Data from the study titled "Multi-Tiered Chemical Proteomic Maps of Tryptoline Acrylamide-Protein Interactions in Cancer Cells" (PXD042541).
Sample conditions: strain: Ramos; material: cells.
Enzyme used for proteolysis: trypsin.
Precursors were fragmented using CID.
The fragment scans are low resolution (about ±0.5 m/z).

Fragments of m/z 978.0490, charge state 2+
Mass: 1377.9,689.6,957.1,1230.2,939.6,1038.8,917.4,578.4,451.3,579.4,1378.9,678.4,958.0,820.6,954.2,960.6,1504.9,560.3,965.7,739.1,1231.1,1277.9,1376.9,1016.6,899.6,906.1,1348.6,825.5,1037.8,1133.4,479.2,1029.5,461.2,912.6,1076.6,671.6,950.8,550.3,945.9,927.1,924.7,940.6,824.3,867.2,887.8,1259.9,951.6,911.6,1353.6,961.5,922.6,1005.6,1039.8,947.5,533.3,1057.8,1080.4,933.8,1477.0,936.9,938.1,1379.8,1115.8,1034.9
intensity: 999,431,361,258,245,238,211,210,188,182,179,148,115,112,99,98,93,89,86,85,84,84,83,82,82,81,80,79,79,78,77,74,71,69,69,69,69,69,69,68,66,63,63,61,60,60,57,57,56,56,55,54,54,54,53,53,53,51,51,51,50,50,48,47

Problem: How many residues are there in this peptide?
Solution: Residue count: 14.

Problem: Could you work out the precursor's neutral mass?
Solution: M = (m/z − 1.00728) × 2 = 1954.083 Da.

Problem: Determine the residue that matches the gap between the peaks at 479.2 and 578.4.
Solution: The match is valine (V): gap 99.2, residue mass 99.1.

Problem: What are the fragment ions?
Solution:
  579.4 y2 +QK[TMTpro]
  678.4 y3 +V
  825.5 y4 +F
  939.6 y5 +N
  1038.8 y6 +V
  1377.9 y9 +PEI
  689.6 y9^2+
  1477.0 y10 +V
  739.1 y10^2+
  820.6 y11^2+ +Y
  479.2 b4
  578.4 b5 +V
  917.4 b8 +PEI
  1016.6 b9 +V
  1376.9 b12 +NFV
  1504.9 b13 +Q
  922.6 y5-17
  560.3 b5-18
  899.6 b8-18
  451.3 y1 or a4
  940.6 y5 M+1
  1039.8 y6 M+1
  1378.9 y9 M+1

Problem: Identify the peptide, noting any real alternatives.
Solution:
- VSEYVPEIVNFVQK[TMTpro] 99%

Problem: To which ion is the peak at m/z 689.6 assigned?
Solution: m/z 689.6 is due to y9^2+, that is, the last 9 residues (PEIVNFVQK), charge 2+.

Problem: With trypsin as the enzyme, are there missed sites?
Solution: Missed cleavages: none.